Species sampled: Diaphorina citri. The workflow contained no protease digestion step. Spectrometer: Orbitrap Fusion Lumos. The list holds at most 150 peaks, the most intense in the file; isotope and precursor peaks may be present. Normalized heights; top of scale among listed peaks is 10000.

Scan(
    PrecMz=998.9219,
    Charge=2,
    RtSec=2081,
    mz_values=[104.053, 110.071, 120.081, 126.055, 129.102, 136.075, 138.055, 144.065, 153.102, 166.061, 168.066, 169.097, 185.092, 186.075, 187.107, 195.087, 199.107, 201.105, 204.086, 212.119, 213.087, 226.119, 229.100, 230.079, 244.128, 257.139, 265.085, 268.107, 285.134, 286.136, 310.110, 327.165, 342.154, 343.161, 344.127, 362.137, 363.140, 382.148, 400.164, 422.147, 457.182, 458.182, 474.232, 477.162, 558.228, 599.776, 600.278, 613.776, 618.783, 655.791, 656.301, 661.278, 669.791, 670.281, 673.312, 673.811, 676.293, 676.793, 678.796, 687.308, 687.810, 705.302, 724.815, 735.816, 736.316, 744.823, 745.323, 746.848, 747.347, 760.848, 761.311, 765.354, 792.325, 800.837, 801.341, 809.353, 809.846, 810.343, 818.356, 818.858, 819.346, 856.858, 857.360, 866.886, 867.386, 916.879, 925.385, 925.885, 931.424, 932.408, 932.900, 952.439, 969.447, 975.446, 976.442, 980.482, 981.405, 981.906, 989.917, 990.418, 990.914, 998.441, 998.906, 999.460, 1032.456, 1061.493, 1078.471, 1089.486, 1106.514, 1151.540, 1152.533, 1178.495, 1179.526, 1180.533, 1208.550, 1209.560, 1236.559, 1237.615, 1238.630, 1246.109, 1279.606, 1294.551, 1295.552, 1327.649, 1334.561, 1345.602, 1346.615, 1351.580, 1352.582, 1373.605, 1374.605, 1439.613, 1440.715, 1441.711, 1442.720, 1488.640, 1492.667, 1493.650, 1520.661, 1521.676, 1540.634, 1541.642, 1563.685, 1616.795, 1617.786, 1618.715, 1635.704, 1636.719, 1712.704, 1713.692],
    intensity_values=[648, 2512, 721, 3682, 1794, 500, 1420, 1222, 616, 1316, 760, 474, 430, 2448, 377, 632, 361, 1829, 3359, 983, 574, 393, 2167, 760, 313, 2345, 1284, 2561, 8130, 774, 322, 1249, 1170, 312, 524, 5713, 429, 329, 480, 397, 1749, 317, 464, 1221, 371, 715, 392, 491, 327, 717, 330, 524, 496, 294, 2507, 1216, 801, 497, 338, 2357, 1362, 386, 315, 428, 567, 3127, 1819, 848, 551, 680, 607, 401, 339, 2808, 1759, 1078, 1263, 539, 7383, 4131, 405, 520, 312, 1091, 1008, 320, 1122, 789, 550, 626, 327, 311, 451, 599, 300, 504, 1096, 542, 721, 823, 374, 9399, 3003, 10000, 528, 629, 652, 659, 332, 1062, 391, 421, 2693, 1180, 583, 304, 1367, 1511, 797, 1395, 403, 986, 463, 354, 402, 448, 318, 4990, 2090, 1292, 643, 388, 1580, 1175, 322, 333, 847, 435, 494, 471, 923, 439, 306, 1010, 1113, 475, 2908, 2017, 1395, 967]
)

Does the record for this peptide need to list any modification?
None to report.

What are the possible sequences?
1. FHGDTFNRGFGHFDPMD | almost certain

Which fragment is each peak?
imm. M (104.05); imm. H (110.07); imm. F (120.08); int DP-CO (185.09); int HG (195.09); int PM-CO (201.11); int DP (213.09); int PM (229.10); a2 (257.14); y2 (265.09); b2 (285.13); b2 isotope (286.14); b3 (342.15); b3 isotope (343.16); y3-H2O (344.13); y3 (362.14); y3 isotope (363.14); b4 (457.18); b4 isotope (458.18); y4 (477.16); b5 (558.23); b11^2+ (618.78); b12-NH3^2+ (678.80); b12^2+ (687.31); b12^2+ isotope (687.81); b6 (705.30); b13^2+ (760.85); b14-H2O^2+ (809.35); b14-NH3^2+ (809.85); b14-NH3^2+ isotope (810.34); b14^2+ (818.36); b14^2+ isotope (818.86); b7 (819.35); y15^2+ (856.86); y15^2+ isotope (857.36); b15^2+ (866.89); b15^2+ isotope (867.39); y16^2+ (925.39); y16^2+ isotope (925.89); b16^2+ (932.41); b8 (975.45); b8 isotope (976.44); parent-H2O^2+ (989.92); parent-H2O^2+ isotope (990.42); parent-H2O^2+ 2nd isotope (990.91); b9 (1032.46); a10 (1151.54); a10 isotope (1152.53); y10 (1178.50); b10 (1179.53); b10 isotope (1180.53); a11 (1208.55); a11 isotope (1209.56); b11 (1236.56); b12 (1373.61); b12 isotope (1374.61); y12 (1439.61); b13 (1520.66); b13 isotope (1521.68); y13 (1540.63); y13 isotope (1541.64); b14 (1635.70); b14 isotope (1636.72); y15 (1712.70)